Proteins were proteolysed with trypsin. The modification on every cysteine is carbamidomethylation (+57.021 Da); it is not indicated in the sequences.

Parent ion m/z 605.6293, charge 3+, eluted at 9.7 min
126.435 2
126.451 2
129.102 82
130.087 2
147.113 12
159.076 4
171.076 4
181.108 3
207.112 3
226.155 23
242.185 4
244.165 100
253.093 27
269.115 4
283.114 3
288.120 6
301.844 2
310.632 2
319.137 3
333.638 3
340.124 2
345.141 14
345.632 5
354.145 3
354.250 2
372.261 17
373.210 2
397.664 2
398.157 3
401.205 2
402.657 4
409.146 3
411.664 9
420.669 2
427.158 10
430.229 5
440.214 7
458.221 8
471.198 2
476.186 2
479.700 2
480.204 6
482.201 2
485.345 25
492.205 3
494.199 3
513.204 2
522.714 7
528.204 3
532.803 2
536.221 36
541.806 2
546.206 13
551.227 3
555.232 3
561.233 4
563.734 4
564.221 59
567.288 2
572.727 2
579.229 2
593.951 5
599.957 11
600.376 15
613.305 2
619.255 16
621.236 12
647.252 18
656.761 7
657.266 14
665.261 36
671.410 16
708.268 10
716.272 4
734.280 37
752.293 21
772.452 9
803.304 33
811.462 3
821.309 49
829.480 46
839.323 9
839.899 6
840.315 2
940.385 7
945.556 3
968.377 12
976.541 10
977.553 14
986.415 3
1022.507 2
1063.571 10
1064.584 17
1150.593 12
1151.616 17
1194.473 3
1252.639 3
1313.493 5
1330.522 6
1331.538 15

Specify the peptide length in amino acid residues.
Its length is 17 residues.

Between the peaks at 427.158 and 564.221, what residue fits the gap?
Observed difference: 137.063. Matching residue: histidine (H). Residue mass: 137.059.

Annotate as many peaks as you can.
{"147.113": "y1 +K", "244.165": "y2 +P", "372.261": "y3 +K", "485.345": "y4 +I", "600.376": "y5 +D", "671.410": "y6 +A", "772.452": "y7 +T", "829.480": "y8 +G", "976.541": "y9 +F", "1063.571": "y10 +S", "1150.593": "y11 +S", "253.093": "b2 +HD", "340.124": "b3 +S", "427.158": "b4 +S", "564.221": "b5 +H", "665.261": "b6 +T", "752.293": "b7 +S", "839.323": "b8 +S", "986.415": "b9 +F", "572.727": "b11^2+ +GT", "1330.522": "b13 +AD", "129.102": "y1-H2O", "130.087": "y1-NH3", "226.155": "y2-H2O", "354.250": "y3-H2O", "811.462": "y8-H2O", "567.288": "y11-NH3^2+", "409.146": "b4-H2O", "546.206": "b5-H2O", "647.252": "b6-H2O", "734.280": "b7-H2O", "821.309": "b8-H2O", "968.377": "b9-H2O", "513.204": "b10-H2O^2+", "563.734": "b11-H2O^2+", "656.761": "b13-H2O^2+", "536.221": "a5", "599.957": "parent-NH3^3+", "159.076": "int GT", "242.185": "int IK", "288.120": "int TAD", "345.141": "int GTAD", "401.205": "int TADI"}

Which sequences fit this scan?
HDSSHTSSFGTADIKPK [0.99]